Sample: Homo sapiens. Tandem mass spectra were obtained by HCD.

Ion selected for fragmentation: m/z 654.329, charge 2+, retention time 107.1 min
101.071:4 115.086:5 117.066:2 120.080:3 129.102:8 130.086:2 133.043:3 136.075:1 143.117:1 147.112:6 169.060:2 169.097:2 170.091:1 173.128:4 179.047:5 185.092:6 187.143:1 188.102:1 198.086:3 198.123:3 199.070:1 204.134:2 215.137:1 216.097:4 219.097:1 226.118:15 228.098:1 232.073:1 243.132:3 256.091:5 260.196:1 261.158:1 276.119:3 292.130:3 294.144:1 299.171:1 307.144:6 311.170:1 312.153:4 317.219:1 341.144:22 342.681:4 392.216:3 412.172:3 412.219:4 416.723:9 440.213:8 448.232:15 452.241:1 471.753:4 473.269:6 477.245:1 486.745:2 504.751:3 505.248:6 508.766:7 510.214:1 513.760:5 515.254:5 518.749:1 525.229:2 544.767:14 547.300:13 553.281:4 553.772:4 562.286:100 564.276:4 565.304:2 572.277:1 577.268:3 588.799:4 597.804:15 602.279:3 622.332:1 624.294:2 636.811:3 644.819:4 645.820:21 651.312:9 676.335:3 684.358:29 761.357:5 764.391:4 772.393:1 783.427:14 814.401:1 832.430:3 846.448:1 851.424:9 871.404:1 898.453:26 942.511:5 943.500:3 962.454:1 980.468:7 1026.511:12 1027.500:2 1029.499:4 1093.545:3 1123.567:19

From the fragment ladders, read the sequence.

The neutral mass is 1306.643 Da for the 2+ precursor at m/z 654.329.

In the y series, reading runs from the C-terminus and begins at water plus a proton (19.018):
y1 179.047: +160.029 = C(+57.02)
y2 292.130: +113.083 = L/I
y3 448.232: +156.102 = R
y4 547.300: +99.068 = V
y5 684.358: +137.058 = H
y6 783.427: +99.069 = V
y7 898.453: +115.026 = D
y8 1026.511: +128.058 = Q
y9 1123.567: +97.056 = P
Gap between the last y ion and the whole peptide (MH+): 184.08 = a gap, perhaps P + S

b series read N-terminus first; origin at a proton (1.007):
b2 185.092: +184.085 = a gap, perhaps P + S
b? 525.229: +340.137 = a gap (residues unknown)
b? 624.294: +99.065 = V
b? 761.357: +137.063 = H

Putting the steps together: [184.085]PQDVHVRLC[Carbamidomethyl]. This is not a full sequence. L stands for leucine or isoleucine, which have the same mass.

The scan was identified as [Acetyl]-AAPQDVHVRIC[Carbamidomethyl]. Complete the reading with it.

184.085 = [Acetyl]-AA (calculated 184.085)
Peptide mass: 1306.645 Da (calculated).

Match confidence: secure, 99%
Peak labels:
562.286  y9(2+)
684.358  y5
898.453  y7
341.144  int. PQD
645.820  prec-NH3(2+)
1123.567  y9
448.232  y3
597.804  y10(2+)
226.118  int. PQ
783.427  y6
547.300  y4
1026.511  y8
440.213  int. PQDV
508.766  b9(2+)
505.248  y8-NH3(2+)
185.092  b2
179.047  y1
513.760  y8(2+)
761.357  b7
342.681  y5(2+)
553.281  y9-H2O(2+)
553.772  y9-NH3(2+)
588.799  y10-H2O(2+)
101.071  immonium Q
676.335  int. PQDVHV
504.751  y8-H2O(2+)
577.268  int. PQDVH
198.123  int. PQ-CO
133.043  immonium C(cam)
392.216  y6(2+)
292.130  y2
169.097  int. AP
624.294  b6
565.304  b10(2+)
525.229  b5